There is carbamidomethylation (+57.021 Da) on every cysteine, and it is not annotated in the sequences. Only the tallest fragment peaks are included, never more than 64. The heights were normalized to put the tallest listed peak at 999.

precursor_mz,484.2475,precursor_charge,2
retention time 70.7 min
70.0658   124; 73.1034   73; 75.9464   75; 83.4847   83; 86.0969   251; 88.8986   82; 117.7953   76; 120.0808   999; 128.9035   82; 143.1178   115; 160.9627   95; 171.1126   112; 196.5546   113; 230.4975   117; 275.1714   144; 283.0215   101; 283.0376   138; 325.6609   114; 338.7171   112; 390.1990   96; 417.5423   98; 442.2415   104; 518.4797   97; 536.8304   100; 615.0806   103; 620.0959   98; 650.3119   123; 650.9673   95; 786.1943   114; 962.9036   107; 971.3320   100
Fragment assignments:
  275.1714 y3 +GAK
  390.1990 y4 +D
  650.3119 y6 +PY
  325.6609 y6²⁺
  171.1126 b2 +GL
  143.1178 a2
  70.0658 immonium P
  86.0969 immonium L/I
  120.0808 immonium F
Call: GLFPYDGAK - 99%
Modifications: none
Chemical formula: C46H66N10O13
Monoisotopic mass: 966.4811 Da
Intensity explained: 49%
Bond coverage: 4 of 8
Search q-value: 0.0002
Source protein: Glycogen debranching enzyme (AGL, A0A671UFB2)
Location: 1314-1322
Protein's organism: Sparus aurata
Order not shown by the fragments: G1-L2, P4-Y5, G7-K9

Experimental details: The sample was prepared from Sparus aurata. Label-free shotgun proteomics of gilthead seabream liver to characterise the hepatic stress response. Three separate trials (overcrowding, repeated net handling with air exposure, and hypoxia) each compared a control group with a challenged group in triplicate tanks, with two fish sampled per tank. The sample: material: liver; trial: hypoxia; time: 48 h. The proteins underwent trypsin digestion. The instrument was Q Exactive.